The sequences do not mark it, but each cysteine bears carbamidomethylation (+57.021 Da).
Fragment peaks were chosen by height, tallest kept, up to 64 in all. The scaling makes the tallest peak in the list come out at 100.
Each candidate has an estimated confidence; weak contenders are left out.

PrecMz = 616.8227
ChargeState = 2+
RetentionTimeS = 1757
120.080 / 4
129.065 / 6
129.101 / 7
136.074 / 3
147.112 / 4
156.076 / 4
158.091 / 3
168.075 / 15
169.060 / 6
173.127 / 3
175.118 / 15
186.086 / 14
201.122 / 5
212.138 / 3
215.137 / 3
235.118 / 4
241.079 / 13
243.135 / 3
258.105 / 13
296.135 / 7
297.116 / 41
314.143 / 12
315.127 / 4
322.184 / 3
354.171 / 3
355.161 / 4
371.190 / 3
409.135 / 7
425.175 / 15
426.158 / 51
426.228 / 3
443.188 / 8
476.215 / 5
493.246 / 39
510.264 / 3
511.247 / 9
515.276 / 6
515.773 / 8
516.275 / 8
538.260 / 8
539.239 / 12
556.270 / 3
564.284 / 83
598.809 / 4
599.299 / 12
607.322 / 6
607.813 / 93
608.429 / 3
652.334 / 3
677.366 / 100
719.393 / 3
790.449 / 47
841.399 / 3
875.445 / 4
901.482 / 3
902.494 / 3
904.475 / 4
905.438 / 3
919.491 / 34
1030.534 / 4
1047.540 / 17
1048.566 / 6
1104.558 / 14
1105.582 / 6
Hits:
1) QGQEIIAGNFR, probability 99%
Mods: none | Molecular formula: C53H85N17O17 | Matched intensity: 81% | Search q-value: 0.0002 | Observed mass: 1231.631 Da | Residues whose order the peaks leave open: G8-N9
Fragment annotation:
| m/z | ion |
|---|---|
| 175.118 | y1 |
| 322.184 | y2 |
| 493.246 | y4 |
| 564.284 | y5 |
| 677.366 | y6 |
| 790.449 | y7 |
| 919.491 | y8 |
| 1047.540 | y9 |
| 1104.558 | y10 |
| 186.086 | b2 |
| 314.143 | b3 |
| 443.188 | b4 |
| 556.270 | b5 |
| 476.215 | y4-NH3 |
| 901.482 | y8-H2O |
| 515.276 | y9-H2O^2 |
| 168.075 | b2-H2O |
| 169.060 | b2-NH3 |
| 296.135 | b3-H2O |
| 297.116 | b3-NH3 |
| 425.175 | b4-H2O |
| 426.158 | b4-NH3 |
| 538.260 | b5-H2O |
| 539.239 | b5-NH3 |
| 158.091 | a2 |
| 607.813 | p-H2O^2 |
| 129.065 | int(AG) |
| 258.105 | int(QE) |
| 315.127 | int(GQE) |
| 371.190 | int(QEI) |
| 120.080 | F immonium |

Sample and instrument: Digestion: trypsin. MS/MS on Orbitrap Exploris 480, fragmentation by HCD.